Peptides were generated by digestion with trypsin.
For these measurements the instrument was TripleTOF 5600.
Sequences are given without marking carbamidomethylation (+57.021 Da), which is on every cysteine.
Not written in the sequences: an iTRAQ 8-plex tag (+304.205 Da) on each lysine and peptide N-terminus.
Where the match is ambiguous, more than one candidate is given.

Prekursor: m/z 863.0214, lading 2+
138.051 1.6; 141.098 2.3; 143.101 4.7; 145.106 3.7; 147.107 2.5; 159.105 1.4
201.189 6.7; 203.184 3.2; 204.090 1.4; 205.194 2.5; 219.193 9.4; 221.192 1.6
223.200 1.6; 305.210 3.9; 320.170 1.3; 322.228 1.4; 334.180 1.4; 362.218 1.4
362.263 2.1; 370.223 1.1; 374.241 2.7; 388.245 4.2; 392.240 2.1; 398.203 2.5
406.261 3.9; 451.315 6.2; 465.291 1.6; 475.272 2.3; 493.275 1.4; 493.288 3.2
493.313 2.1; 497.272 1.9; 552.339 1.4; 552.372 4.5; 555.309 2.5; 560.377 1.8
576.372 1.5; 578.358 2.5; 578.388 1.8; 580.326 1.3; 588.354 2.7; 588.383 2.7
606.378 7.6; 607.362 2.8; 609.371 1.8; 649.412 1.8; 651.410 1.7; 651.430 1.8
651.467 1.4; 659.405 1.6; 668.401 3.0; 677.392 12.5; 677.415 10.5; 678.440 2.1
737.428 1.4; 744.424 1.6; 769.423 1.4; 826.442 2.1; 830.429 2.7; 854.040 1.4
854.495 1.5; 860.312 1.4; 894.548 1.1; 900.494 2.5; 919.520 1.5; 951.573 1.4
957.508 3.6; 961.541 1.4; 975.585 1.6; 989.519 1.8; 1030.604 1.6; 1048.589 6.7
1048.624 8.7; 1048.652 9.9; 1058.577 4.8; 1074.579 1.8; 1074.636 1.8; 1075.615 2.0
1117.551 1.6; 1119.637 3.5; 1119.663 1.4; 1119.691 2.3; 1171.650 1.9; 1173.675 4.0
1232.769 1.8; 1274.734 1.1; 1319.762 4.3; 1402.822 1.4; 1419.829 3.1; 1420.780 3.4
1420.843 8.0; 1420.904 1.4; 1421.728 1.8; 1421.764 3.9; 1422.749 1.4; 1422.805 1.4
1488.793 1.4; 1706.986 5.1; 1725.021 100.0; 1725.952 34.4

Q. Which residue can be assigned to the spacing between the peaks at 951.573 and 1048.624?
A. The peaks are 97.051 apart, matching proline (P) with residue mass 97.053.

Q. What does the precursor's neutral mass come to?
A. By the relation M = (m/z − 1.00728) × 2, M is 1724.028 Da.

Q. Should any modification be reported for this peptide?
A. No reportable modification.

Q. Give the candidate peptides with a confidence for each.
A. TSLAPGSGVVTK
Probability: 0.99

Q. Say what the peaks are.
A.
451.315: y1
552.372: y2
651.430: y3
894.548: y6
951.573: y7
1048.624: y8
1119.663: y9
1232.769: y10
1319.762: y11
406.261: b1
493.288: b2
606.378: b3
677.415: b4
1173.675: b10
1274.734: b11
1030.604: y8-18
588.354: b3-18
659.405: b4-18
900.494: b7-18
465.291: a2
578.388: a3
649.412: a4
854.495: precursor-17(2+)
1725.021: precursor
305.210: tag ion